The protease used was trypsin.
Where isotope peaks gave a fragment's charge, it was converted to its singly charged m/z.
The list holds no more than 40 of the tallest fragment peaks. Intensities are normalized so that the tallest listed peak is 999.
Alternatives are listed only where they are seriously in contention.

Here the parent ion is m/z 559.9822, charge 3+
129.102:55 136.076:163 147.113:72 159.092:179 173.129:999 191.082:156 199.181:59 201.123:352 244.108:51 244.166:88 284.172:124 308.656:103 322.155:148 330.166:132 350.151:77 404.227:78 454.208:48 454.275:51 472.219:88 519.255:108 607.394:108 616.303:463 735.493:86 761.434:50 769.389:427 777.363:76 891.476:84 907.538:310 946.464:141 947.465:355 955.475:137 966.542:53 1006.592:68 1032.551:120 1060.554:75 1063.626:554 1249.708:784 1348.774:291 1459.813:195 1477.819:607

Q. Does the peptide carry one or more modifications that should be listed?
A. Negative.

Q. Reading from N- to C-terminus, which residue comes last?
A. It is lysine (K).

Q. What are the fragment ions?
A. 129.102 y1-H2O | 147.113 y1 | 159.092 imm(W) | 173.129 a2 | 201.123 b2 | 244.108 int(WG) | 284.172 y2 | 330.166 b3 | 454.275 y8^2+ | 472.219 int(EVWG) | 607.394 y5 | 735.493 y6 | 907.538 y8 | 1063.626 y10 | 1249.708 y11 | 1348.774 y12 | 1459.813 y13-H2O | 1477.819 y13

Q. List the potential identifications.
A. SLEVWGVGDKPLIHK
Conf.: 99%
Other possibilities: none in contention

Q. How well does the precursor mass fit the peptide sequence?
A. The m/z should be 559.9823 in theory, so the error is -0.1 ppm.